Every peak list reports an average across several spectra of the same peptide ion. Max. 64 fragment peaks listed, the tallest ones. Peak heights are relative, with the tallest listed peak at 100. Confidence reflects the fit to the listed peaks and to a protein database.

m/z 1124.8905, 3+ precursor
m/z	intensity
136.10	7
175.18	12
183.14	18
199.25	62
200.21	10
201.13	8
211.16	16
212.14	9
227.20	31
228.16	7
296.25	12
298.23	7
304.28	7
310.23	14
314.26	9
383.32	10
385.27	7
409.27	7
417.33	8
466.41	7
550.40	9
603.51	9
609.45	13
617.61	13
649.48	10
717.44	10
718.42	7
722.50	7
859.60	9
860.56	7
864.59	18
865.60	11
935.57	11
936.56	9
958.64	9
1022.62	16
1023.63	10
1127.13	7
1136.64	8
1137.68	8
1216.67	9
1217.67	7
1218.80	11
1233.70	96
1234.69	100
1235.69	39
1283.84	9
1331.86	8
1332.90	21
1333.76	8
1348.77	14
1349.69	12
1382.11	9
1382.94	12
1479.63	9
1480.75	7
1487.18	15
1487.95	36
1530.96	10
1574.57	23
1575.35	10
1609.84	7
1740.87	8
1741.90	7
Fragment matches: 175.18 is y1 +R, 304.28 is y2 +E, 417.33 is y3 +L, 603.51 is y4 +W, 717.44 is y5 +N, 864.59 is y6 +F, 935.57 is y7 +A, 1022.62 is y8 +S, 1136.64 is y9 +N, 1233.70 is y10 +P, 617.61 is y10^2+, 1348.77 is y11 +D, 1479.63 is y12 +M, 1382.11 is y23^2+, 1487.18 is y25^2+ +PI, 227.20 is b2 +LL, 314.26 is b3 +S, 1216.67 is y10-NH3, 296.25 is b3-H2O, 383.32 is b4-H2O, 199.25 is a2, 136.10 is imm(Y), 865.60 is y6 isotope, 1023.63 is y8 isotope, 1217.67 is y10-NH3 isotope, 1349.69 is y11 isotope, 1480.75 is y12 isotope
Candidate: LLSSPIVVEALHVQYDEMDPNSAFNWLER
Estimated confidence: 99%
Modified residues: none | Theoretical neutral mass: 3371.6496 Da | Share of listed intensity explained: 46% | Residues whose order the peaks leave open: P5-I6, V7-E17

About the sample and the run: The sample analysed here came from Zea mays. How were the ions fragmented? By HCD. Fragment tolerance: 0.5 m/z.